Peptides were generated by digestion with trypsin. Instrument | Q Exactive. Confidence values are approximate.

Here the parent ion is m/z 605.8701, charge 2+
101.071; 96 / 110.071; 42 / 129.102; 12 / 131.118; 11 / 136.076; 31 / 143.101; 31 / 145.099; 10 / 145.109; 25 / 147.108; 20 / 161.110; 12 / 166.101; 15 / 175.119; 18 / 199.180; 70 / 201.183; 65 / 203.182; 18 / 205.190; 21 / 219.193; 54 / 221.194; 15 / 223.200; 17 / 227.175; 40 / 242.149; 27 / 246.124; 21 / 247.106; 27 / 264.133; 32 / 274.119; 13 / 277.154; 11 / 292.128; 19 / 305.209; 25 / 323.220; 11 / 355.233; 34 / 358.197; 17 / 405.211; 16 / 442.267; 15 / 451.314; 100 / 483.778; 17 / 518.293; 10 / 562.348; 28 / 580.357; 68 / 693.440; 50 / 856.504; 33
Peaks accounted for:
| m/z | ion |
|---|---|
| 451.314 | y1 +K(itraq8) |
| 580.357 | y2 +E |
| 693.440 | y3 +L |
| 856.504 | y4 +Y |
| 242.149 | b2 +QL |
| 355.233 | b3 +L |
| 518.293 | b4 +Y |
| 562.348 | y2-18 |
| 101.071 | a1 |
| 136.076 | Y immonium |
| 305.209 | cleaved tag |
Sequence: QLLYLEK(itraq8), confident, 98%
Molecular formula: C50[13C]7H95N12[15N]O15
Calculated monoisotopic mass: 1209.7276 Da
Cleavages seen: 5 of 6
Precursor neutral mass: 1209.726 Da
Order taken from the database: Q1-L2